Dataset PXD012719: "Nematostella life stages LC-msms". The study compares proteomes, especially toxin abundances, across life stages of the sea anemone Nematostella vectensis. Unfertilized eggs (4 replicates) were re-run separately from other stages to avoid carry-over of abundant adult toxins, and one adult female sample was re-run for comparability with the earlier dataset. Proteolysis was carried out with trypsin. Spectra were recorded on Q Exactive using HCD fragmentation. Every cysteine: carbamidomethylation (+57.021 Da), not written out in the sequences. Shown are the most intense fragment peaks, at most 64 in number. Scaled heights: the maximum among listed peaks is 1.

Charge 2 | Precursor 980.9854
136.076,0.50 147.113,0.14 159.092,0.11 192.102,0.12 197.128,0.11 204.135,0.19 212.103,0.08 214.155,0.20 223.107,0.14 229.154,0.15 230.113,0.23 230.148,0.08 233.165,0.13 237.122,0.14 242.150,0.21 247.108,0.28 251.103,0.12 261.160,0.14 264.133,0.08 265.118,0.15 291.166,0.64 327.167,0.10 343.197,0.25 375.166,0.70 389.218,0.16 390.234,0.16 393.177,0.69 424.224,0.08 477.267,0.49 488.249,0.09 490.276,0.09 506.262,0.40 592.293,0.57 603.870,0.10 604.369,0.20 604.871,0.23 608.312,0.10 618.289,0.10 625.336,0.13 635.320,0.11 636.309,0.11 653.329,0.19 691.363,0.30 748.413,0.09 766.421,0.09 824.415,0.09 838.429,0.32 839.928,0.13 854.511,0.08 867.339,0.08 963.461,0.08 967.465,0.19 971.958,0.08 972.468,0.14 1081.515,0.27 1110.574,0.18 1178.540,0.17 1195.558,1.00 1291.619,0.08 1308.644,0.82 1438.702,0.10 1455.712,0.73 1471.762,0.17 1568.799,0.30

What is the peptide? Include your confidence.
YTQLFINNEFVDSVSGK (confidence 0.99)

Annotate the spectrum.
y1	147.113
y2	204.135
y3	291.166
y4	390.234
y5	477.267
y6	592.293
y7	691.363
y8	838.429
y9	967.465
y10	1081.515
y11	1195.558
y12	1308.644
y13	1455.712
y14	1568.799
b2	265.118
b3	393.177
b4	506.262
b5	653.329
y11-NH3	1178.540
y12-NH3	1291.619
y15-H2O^2	839.928
b2-H2O	247.108
b3-H2O	375.166
b4-H2O	488.249
b5-H2O	635.320
b5-NH3	636.309
a2	237.122
a5	625.336
parent-NH3^2	972.468
internal TQ-H2O	212.103
internal QL-CO	214.155
internal TQ	230.113
internal LF-CO	233.165
internal QL	242.150
internal LF	261.160
internal TQL	343.197
internal QLF	389.218
imm. Y	136.076